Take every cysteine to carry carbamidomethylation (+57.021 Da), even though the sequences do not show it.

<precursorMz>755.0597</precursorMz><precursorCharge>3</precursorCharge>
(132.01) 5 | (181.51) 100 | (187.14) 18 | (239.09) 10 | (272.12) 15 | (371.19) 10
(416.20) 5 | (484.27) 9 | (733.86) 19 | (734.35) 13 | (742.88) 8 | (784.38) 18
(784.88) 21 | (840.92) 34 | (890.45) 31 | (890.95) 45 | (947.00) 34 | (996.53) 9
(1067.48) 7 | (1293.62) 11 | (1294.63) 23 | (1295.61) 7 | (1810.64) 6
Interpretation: GDVVIVLTGWRPGSGFTNTMR
Certainty: very likely, 90%
Elemental formula: C100H159N29O29S; Backbone bonds with an ion: 7 of 20; Protein: Pyruvate kinase PKM (PKM, P14618); Protein positions: 506-526; Residues whose order the peaks leave open: G1-V3, G9-R11, P12-R21
Matched peaks: y16^2+ isotope 890.95 | y17^2+ 947.00 | y15^2+ 840.92 | y16^2+ 890.45 | y14^2+ isotope 784.88 | y13^2+ 733.86 | y14^2+ 784.38 | b3 272.12 | b4 371.19 | y18^2+ 996.53 | b5 484.27 | y10 1067.48

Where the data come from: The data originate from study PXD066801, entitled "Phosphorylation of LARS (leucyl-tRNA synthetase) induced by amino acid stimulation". Organism: Homo sapiens. Experimental condition: strain: HEK293T; material: cells; genotype: overexpression of FLAG-tagged LARS; extract: anti-FLAG affinity purification, in-gel digest of LARS band. Enzyme: trypsin. Recorded on Orbitrap Eclipse.